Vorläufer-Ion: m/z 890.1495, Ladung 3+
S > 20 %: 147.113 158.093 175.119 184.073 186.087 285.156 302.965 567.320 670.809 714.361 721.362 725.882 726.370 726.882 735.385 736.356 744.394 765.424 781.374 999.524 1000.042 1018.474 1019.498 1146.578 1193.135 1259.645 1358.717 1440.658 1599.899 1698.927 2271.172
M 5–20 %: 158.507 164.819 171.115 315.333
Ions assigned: 285.156 b3 | 2271.172 y21 | 1018.474 y9 | 1146.578 y10 | 1358.717 y12 | 735.385 y13-NH3++ | 186.087 b2 | 175.119 y1 | 1259.645 y11 | 158.093 a2 | 1599.899 y14 | 1698.927 y15
Candidate: NAVLAAMAEVVLQVLKGDQLEETAR
Confidence: fairly high, 90%
Alternatives: none
PTMs: none
Elemental formula: C115H198N32O38S
Precursor error: +0.0 ppm
Share of listed intensity explained: 46%
Organism: Cricetulus griseus
Neutral mass: 2667.427 Da
Stretches of unproven order: N1-A2, A5-V10, L12-Q13, G17-A24

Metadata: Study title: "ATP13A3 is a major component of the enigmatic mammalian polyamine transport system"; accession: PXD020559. The sample analysed here came from Cricetulus griseus. Sample conditions: strain: CHO cells; material: cells; extract: membrane fraction. Digested with trypsin. Mass spectrometer used: Q Exactive HF. Multiply charged fragments may be listed at their singly charged m/z, since the data were charge-deconvoluted.